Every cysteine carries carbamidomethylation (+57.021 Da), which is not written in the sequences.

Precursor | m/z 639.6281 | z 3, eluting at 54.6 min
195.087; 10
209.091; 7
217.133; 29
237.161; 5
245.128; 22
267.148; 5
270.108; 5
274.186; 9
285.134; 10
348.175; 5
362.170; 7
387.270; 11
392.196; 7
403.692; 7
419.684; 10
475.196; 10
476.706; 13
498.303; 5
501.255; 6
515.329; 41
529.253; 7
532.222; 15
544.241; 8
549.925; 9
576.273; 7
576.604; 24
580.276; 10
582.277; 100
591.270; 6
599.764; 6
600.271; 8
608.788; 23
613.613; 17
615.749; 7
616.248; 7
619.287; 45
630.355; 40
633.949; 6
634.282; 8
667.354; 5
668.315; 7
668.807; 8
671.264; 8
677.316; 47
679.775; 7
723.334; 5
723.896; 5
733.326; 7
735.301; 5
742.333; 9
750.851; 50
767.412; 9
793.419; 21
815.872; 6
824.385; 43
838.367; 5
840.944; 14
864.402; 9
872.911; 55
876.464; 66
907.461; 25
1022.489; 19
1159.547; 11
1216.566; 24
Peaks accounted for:
m/z 195.087: internal-HG
m/z 217.133: internal-PF-CO
m/z 245.128: internal-PF
m/z 270.108: b2
m/z 274.186: y2
m/z 285.134: internal-FH
m/z 387.270: y3
m/z 392.196: internal-PFF
m/z 498.303: y4-NH3
m/z 515.329: y4
m/z 529.253: internal-PFFH
m/z 549.925: y13^3+
m/z 580.276: y9^2+
m/z 582.277: y14^3+
m/z 600.271: y10-NH3^2+
m/z 608.788: y10^2+
m/z 630.355: y5
m/z 633.949: parent-NH3^3+
m/z 634.282: parent-NH3^3+ M+1
m/z 668.315: y11-H2O^2+
m/z 668.807: y11-NH3^2+
m/z 677.316: y11^2+
m/z 723.334: internal-PFFHGH
m/z 742.333: y12-NH3^2+
m/z 750.851: y12^2+
m/z 793.419: y6
m/z 815.872: y13-NH3^2+
m/z 824.385: y13^2+
m/z 864.402: y14-NH3^2+
m/z 872.911: y14^2+
m/z 907.461: y7
m/z 1022.489: y8
m/z 1159.547: y9
m/z 1216.566: y10
Ranked matches:
#1 [Carbamyl]-EPFFHGHDNYDQLVR (near certain)
Modified residues: carbamylation on the N-terminus
Elemental formula: C86H117N25O26
Mass error: +1.2 ppm
Explained intensity: 67%
Bonds covered: 13 of 14
Taxon: Homo sapiens

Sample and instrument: Origin (species): Homo sapiens. Recorded for this sample: strain: BT-474; material: cultured breast cancer cells; extract: full proteome, hydrophilic strong anion exchange fractionation; fraction: 22. Proteolysis: trypsin. Fragmentation method: HCD.